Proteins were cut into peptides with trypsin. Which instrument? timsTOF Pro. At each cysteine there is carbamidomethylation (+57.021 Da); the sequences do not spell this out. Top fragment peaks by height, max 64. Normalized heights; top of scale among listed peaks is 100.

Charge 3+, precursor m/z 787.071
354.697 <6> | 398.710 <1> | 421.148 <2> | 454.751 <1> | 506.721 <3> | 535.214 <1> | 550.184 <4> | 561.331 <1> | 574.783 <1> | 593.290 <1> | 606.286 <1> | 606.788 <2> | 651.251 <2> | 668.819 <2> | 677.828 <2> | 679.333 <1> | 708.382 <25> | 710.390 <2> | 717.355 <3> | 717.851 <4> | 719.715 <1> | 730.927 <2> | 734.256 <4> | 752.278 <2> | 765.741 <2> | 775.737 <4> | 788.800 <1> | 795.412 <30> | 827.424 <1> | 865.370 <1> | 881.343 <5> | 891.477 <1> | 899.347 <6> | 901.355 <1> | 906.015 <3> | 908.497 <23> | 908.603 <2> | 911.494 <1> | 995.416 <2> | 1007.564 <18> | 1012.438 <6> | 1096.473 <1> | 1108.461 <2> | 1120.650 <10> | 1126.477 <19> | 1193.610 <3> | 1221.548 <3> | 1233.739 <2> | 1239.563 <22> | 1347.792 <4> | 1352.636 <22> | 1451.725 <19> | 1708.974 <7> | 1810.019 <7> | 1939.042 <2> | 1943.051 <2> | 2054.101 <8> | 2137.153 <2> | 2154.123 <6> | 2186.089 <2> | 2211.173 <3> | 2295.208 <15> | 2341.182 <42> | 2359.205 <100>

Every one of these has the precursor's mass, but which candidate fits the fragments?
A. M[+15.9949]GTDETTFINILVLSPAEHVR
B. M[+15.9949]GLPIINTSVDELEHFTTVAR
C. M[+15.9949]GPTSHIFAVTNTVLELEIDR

Best fit: A
Tally of matched b and y ions: 22 for A, 0 for B and 0 for C.

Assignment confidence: 99%
Peak labels:
354.70	y6++
454.75	y8++
550.18	b5+
708.38	y6+
730.93	y13++
734.26	b7-H2O+
752.28	b7+
765.74	precursor-CH4SO+++
795.41	y7+
881.34	b8-H2O+
891.48	y8-NH3+
899.35	b8+
908.50	y8+
1007.56	y9+
1012.44	b9+
1108.46	b10-H2O+
1120.65	y10+
1126.48	b10+
1221.55	b11-H2O+
1233.74	y11+
1239.56	b11+
1347.79	y12+
1352.64	b12+
1451.73	b13+
1708.97	y15+
1810.02	y16+
1939.04	y17+
2054.10	y18+
2137.15	y19-H2O+
2359.21	precursor+